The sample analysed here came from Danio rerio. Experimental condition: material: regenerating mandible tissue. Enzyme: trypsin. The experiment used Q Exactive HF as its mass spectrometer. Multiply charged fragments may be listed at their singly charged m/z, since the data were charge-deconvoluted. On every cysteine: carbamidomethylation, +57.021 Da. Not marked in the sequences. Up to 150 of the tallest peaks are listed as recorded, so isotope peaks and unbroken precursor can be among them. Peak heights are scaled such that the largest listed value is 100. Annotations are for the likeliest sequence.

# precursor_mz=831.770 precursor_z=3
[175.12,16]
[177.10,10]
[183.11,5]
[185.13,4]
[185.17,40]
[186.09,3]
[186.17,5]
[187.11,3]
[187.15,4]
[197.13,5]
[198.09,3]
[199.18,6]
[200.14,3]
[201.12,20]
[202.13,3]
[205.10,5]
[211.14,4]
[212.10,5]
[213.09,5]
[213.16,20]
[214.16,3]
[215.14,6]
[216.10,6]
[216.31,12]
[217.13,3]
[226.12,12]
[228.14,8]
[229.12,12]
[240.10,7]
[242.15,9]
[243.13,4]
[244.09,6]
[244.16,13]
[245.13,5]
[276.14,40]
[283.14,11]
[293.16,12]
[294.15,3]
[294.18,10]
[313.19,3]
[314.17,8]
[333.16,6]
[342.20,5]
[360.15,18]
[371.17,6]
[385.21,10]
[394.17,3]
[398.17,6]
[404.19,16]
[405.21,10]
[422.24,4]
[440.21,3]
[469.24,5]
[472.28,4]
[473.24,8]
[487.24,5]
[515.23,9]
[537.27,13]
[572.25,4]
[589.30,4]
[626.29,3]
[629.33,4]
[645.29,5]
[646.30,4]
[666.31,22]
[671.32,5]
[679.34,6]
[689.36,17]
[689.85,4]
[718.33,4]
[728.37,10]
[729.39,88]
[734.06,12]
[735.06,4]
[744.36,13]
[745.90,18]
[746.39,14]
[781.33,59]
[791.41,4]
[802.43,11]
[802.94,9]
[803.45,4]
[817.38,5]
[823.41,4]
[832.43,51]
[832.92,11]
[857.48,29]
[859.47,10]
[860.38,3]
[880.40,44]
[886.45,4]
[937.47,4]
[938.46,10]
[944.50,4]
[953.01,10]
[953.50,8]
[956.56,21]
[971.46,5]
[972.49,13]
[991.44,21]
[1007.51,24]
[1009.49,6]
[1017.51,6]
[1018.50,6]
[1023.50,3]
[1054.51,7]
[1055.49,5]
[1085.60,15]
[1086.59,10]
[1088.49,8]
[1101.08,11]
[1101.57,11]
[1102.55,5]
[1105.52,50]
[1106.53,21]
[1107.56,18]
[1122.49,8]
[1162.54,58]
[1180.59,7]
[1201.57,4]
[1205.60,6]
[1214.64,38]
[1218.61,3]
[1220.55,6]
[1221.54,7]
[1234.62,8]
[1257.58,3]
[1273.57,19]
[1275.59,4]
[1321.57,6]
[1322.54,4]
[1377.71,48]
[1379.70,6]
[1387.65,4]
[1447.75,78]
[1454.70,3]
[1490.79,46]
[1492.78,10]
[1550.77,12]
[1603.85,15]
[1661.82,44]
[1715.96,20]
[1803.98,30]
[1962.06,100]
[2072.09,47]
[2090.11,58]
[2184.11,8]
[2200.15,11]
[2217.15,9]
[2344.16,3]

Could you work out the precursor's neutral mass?
Applying (m/z − 1.00728) × 3 yields 2492.288 Da.

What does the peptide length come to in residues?
Residues: 22.

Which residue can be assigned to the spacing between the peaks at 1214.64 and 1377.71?
gap=163.07; residue=tyrosine (Y); residue mass=163.06

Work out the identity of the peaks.
1962.06 = y17 | 729.39 = y6 | 2090.11 = y18 | 1377.71 = y11 | 2072.09 = b19-NH3 | 1490.79 = y12 | 276.14 = b3 | 1214.64 = y10 | 1803.98 = y15 | 857.48 = y7 | 956.56 = y8 | 201.12 = internal-SL | 745.90 = y12++ | 689.36 = y11++ | 404.19 = b4 | 175.12 = y1 | 1603.85 = y13 | 1085.60 = y9 | 229.12 = internal-EV | 2200.15 = y19-H2O | 802.43 = y13++ | 1101.08 = y19-NH3++ | 1086.59 = b20-H2O++ | 177.10 = internal-GF-CO | 953.01 = y16++ | 405.21 = y3 | 802.94 = y13++ isotope | 515.23 = b5-NH3 | 228.14 = internal-NL | 215.14 = internal-LT | 333.16 = internal-GFQ | 183.11 = internal-SL-H2O | 205.10 = internal-GF | 212.10 = internal-PN | 197.13 = internal-LT-H2O | 572.25 = b6-NH3 | 944.50 = y16-NH3++ | 803.45 = y13++ 2nd isotope | 187.15 = internal-LT-CO | 202.13 = internal-SL isotope | 200.14 = internal-NL-CO | 186.09 = internal-QG

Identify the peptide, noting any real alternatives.
AGFQQGTSLILYEEVKPNLTER [confident, 99%]

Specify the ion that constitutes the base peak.
You are looking at y17 at m/z 1962.06, which corresponds to the last 17 residues (GTSLILYEEVKPNLTER), charge 1+.

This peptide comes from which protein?
Ubiquitin carboxyl-terminal hydrolase 7 (usp7, A0A8M3B8A7), residues 752 to 773.